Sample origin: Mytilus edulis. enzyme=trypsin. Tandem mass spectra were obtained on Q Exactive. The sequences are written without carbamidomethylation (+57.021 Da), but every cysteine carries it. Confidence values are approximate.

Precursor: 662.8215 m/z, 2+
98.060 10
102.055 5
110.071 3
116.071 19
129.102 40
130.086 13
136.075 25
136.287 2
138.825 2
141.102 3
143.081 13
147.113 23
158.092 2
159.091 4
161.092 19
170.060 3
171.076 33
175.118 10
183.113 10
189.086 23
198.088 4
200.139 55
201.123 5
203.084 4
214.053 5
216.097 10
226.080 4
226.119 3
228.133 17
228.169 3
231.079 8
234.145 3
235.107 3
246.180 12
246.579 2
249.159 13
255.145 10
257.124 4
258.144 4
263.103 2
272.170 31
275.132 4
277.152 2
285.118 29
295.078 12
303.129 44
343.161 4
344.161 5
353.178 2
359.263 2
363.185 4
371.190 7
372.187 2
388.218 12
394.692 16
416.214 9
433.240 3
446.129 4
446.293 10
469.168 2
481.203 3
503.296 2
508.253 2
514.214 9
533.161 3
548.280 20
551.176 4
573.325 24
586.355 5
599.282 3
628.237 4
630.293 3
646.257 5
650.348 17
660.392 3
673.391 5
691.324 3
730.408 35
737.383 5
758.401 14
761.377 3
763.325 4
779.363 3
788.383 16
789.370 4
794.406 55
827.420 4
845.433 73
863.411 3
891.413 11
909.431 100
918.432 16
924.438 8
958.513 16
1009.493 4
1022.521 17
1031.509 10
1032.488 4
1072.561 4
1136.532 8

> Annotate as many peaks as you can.
129.102: y1-H2O; 130.086: y1-NH3; 147.113: y1; 161.092: a2; 171.076: b2-H2O; 189.086: b2; 228.169: y2-H2O; 246.180: y2; 275.132: a3; 285.118: b3-H2O; 303.129: b3; 343.161: int. NID; 359.263: y3; 388.218: a4; 416.214: b4; 446.293: y4; 514.214: b5-NH3; 586.355: y6-CH4SO; 650.348: y6; 730.408: y8-CH4SO; 737.383: y7; 794.406: y8; 845.433: y9-CH4SO; 891.413: y9-H2O; 909.431: y9; 958.513: y10-CH4SO; 1022.521: y10; 1072.561: y11-CH4SO

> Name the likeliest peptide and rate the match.
1. STNIDGSGM[Oxidation]SIVK (secure, 99%)
Probable second peptide in the scan: M[Oxidation]M[Oxidation]LCGGAPLSEK, charge 2, m/z 663.31; its peaks: 295.078: b2; 363.185: y3; 573.325: y5; 758.401: y8; 918.432: y9; 1031.509: y10